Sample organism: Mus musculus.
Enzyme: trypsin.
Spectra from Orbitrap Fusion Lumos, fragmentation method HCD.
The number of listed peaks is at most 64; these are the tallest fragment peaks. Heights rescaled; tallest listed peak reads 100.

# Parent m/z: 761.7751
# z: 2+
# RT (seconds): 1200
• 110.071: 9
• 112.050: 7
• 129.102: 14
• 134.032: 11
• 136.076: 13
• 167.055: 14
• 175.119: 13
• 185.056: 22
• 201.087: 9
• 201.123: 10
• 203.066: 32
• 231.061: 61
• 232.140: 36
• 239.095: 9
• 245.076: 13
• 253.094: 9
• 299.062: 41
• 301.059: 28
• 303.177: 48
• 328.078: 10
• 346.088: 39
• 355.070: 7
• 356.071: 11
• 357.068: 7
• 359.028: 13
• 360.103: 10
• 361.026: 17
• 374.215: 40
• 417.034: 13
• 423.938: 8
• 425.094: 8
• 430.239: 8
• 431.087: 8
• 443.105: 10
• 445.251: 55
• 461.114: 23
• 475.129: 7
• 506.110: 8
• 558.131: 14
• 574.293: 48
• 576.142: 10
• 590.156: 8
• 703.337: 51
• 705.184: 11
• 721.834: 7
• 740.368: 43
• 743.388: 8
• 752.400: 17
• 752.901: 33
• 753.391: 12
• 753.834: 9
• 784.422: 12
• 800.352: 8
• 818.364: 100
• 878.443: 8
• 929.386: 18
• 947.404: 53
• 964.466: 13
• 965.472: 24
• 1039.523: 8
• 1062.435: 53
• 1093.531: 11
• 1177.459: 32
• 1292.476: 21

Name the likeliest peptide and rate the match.
DDDDDEDEEAAAGR - secure, 99%

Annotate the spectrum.
175.119 is y1, 201.087 is int(EA), 203.066 is a2, 231.061 is b2, 232.140 is y2, 245.076 is int(DE), 303.177 is y3, 328.078 is b3-H2O, 346.088 is b3, 360.103 is int(DDE), 374.215 is y4, 443.105 is b4-H2O, 445.251 is y5, 461.114 is b4, 475.129 is int(DDDE), 558.131 is b5-H2O, 574.293 is y6, 576.142 is b5, 703.337 is y7, 705.184 is b6, 800.352 is y8-H2O, 818.364 is y8, 947.404 is y9, 1062.435 is y10, 1177.459 is y11, 1292.476 is y12

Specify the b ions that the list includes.
b2, b3, b4, b5 and b6.